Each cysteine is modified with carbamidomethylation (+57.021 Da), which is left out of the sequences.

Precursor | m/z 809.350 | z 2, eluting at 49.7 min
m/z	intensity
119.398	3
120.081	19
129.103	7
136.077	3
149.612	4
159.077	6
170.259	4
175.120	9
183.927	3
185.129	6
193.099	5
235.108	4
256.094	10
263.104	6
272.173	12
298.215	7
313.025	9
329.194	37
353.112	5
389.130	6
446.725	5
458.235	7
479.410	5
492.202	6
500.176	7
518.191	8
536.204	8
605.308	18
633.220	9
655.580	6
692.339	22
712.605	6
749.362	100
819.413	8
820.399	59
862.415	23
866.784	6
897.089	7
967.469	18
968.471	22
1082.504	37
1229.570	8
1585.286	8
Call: GTDDFDFAGSFQ(deam)GPR (confidence 0.99)
Monoisotopic mass: 1616.6743 Da; Intensity explained: 71%; Protein match: CCAAT/enhancer-binding protein zeta (CEBPZ, Q03701); Protein's organism: Homo sapiens; Stretches of unproven order: G1-T2
Peaks accounted for:
F immonium	120.081
b2	159.077
y1	175.120
int. SF	235.108
b3-H2O	256.094
int. DF	263.104
y2	272.173
y3	329.194
b4	389.130
y4	458.235
b5-H2O	518.191
b5	536.204
y5	605.308
b6-H2O	633.220
y6	692.339
y7	749.362
y8	820.399
y9	967.469
y10	1082.504
y11	1229.570

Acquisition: The origin of the sample is Homo sapiens. enzyme=trypsin. Peptides were fragmented with HCD.